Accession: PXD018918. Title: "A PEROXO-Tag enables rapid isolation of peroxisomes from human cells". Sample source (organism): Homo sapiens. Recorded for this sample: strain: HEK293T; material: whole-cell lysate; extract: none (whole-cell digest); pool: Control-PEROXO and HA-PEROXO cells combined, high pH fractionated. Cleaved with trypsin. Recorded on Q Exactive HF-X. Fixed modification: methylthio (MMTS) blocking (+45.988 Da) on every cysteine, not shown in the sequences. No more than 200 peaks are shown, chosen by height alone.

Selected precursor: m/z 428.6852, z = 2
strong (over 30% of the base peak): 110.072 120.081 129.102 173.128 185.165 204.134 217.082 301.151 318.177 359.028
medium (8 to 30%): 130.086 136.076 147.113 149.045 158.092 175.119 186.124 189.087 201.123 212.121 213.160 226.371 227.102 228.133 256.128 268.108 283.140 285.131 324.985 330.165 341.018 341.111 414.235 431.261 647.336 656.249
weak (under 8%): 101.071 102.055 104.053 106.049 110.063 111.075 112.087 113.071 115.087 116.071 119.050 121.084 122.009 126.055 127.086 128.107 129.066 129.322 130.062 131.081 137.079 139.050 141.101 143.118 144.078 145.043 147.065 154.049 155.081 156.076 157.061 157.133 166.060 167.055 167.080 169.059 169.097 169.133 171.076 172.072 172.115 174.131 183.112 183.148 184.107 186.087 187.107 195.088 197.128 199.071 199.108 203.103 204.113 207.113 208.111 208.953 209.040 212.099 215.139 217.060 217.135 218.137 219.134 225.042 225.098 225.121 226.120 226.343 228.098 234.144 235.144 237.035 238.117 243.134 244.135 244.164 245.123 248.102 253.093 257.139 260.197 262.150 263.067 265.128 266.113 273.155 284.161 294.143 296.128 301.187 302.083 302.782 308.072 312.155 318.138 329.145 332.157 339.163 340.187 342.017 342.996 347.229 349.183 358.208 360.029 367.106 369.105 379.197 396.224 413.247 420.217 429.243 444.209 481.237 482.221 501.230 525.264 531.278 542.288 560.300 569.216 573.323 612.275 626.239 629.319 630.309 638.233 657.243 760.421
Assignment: SLSCASSR
Posterior probability: 90%
PTMs: only the fixed ones
Elemental formula: C31H57N11O13S2
Calculated monoisotopic mass: 855.3579 Da
Precursor mass error: -2.4 ppm
Cleavages seen: 6 of 7
Protein match: Dystrobrevin alpha (DTNA, Q9Y4J8)
Organism: Homo sapiens
Precursor neutral mass: 855.356 Da
Residues whose order the peaks leave open: S1-L2
Fragment annotation: 175.12 y(1), 262.15 y(2), 349.18 y(3), 420.22 y(4), 569.22 y(5), 656.25 y(6), 201.12 b(2), 158.09 y(1)-NH3, 245.12 y(2)-NH3, 332.16 y(3)-NH3, 638.23 y(6)-H2O, 183.11 b(2)-H2O, 173.13 a(2), 112.09 Imm-R-NH3, 174.13 a(2) M+1